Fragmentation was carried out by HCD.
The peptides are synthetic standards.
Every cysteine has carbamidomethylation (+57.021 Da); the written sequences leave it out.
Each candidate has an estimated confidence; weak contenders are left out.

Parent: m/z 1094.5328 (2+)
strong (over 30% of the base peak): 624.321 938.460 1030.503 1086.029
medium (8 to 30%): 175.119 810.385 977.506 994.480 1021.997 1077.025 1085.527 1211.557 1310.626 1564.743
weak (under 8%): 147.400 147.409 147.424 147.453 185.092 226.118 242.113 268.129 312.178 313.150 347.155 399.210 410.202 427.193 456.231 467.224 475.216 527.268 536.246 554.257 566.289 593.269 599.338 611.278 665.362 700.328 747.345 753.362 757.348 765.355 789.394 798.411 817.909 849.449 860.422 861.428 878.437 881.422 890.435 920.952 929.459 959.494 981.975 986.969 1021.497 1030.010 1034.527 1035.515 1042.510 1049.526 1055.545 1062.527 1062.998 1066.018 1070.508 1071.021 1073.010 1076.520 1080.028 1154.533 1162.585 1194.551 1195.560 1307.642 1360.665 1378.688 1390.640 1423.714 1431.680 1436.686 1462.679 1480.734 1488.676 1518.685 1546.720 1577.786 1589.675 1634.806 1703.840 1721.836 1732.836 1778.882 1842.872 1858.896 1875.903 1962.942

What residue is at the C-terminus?
R, that is, arginine.

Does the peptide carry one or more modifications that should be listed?
Negative.

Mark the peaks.
* 175.119 = y1
* 185.092 = internal PS
* 226.118 = b3
* 242.113 = internal SPG
* 312.178 = y2
* 313.150 = b4
* 399.210 = y3
* 410.202 = b5
* 456.231 = y4
* 467.224 = b6
* 527.268 = y5
* 536.246 = b7-H2O
* 554.257 = b7
* 593.269 = b8-H2O
* 611.278 = b8
* 624.321 = y6
* 747.345 = b10-H2O
* 753.362 = y7
* 765.355 = b10
* 789.394 = y16 2+
* 810.385 = y8
* 817.909 = y17 2+
* 860.422 = b11-H2O
* 861.428 = y18 2+
* 878.437 = b11
* 881.422 = y9
* 929.459 = y20-H2O 2+
* 938.460 = y20 2+
* 959.494 = b12-H2O
* 977.506 = b12
* 981.975 = y21 2+
* 1021.497 = y22-H2O 2+
* 1021.997 = y22-NH3 2+
* 1030.503 = y22 2+
* 1034.527 = b13
* 1066.018 = y23 2+
* 1085.527 = parent-H2O 2+
* 1086.029 = parent-H2O 2+ iso1
* 1154.533 = y11
* 1194.551 = b14
* 1195.560 = b14 iso1
* 1211.557 = y12
* 1307.642 = b15
* 1310.626 = y13
* 1360.665 = b16-H2O
* 1378.688 = b16
* 1423.714 = y14
* 1480.734 = y15
* 1546.720 = b18-H2O
* 1564.743 = b18
* 1577.786 = y16
* 1634.806 = y17
* 1703.840 = y18-H2O
* 1721.836 = y18
* 1732.836 = b20
* 1875.903 = y20
* 1962.942 = y21

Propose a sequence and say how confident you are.
GAPSPGSGPGLVGCLAGEPAGSHR [very strong]

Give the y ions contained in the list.
y1, y2, y3, y4, y5, y6, y7, y8, y9, y11, y12, y13, y14, y15, y16, y17, y18, y20, y21, y22 and y23.

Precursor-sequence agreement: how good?
The computed m/z is 1094.5318; the error is therefore +0.9 ppm.